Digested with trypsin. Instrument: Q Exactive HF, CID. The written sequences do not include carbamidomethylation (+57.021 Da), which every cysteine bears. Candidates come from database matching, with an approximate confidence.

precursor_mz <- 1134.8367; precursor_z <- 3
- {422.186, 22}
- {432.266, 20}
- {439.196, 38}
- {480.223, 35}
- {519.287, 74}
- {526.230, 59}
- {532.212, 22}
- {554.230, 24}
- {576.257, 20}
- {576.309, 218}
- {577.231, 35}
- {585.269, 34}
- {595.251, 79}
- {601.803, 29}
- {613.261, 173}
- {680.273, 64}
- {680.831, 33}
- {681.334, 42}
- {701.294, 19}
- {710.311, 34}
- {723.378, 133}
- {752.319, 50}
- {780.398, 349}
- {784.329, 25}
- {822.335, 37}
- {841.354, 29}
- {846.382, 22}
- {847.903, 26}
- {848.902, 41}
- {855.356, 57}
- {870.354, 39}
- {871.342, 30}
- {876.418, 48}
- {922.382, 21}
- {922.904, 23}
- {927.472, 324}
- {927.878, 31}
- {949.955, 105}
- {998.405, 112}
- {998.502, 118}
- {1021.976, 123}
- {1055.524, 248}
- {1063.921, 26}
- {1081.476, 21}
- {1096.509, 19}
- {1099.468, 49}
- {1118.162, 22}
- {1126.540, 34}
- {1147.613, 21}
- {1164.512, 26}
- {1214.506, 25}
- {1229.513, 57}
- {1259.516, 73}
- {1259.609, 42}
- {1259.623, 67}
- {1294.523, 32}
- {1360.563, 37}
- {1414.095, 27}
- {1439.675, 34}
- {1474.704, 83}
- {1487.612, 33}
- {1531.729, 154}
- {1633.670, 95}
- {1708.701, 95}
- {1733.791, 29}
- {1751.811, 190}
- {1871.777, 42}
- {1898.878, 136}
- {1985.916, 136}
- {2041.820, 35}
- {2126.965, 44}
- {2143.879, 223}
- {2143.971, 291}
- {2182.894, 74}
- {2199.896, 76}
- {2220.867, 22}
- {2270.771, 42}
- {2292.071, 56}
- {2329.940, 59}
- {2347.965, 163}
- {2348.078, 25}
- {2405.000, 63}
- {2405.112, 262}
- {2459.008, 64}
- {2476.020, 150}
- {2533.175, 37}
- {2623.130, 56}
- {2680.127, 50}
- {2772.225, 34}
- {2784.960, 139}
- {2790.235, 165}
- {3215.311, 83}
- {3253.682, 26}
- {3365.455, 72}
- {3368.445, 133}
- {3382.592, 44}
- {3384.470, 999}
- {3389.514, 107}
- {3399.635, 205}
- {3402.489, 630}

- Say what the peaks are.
  439.196: b3, 519.287: y5, 526.230: b4, 576.309: y6, 585.269: a5, 595.251: b5-H2O, 601.803: y12(2+), 613.261: b5, 680.831: y14(2+), 681.334: y14(2+) iso1, 710.311: b6, 723.378: y7, 780.398: y8, 847.903: y17(2+), 870.354: b7, 876.418: y18(2+), 927.472: y9, 949.955: y19(2+), 998.405: b8, 998.502: y10, 1021.976: y21(2+), 1055.524: y11, 1259.516: b11, 1259.623: y13, 1360.563: b12, 1474.704: y15, 1487.612: b14-NH3, 1531.729: y16, 1633.670: b15-H2O, 1708.701: b16, 1733.791: y18-H2O, 1751.811: y18, 1871.777: b17, 1898.878: y19, 1985.916: y20, 2126.965: y22-NH3, 2143.879: b20, 2143.971: y22, 2182.894: b21-H2O, 2329.940: b22-H2O, 2347.965: b22, 2348.078: y24, 2405.000: b23, 2405.112: y25, 2459.008: b24-NH3, 2476.020: b24, 2533.175: y26, 2623.130: b25, 2680.127: b26, 2772.225: y28-H2O, 2790.235: y28, 3402.489: p

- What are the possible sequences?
  QYFSSPCQGGFTGSFGYGNTGFGAFGFGSSGIR
Match confidence: 0.98

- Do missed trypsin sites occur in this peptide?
  It has none.

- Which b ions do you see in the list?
  b3, b4, b5, b6, b7, b8, b11, b12, b16, b17, b20, b22, b23, b24, b25 and b26.

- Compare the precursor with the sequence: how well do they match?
  Theoretical m/z = 1134.8352, thus error = +1.4 ppm.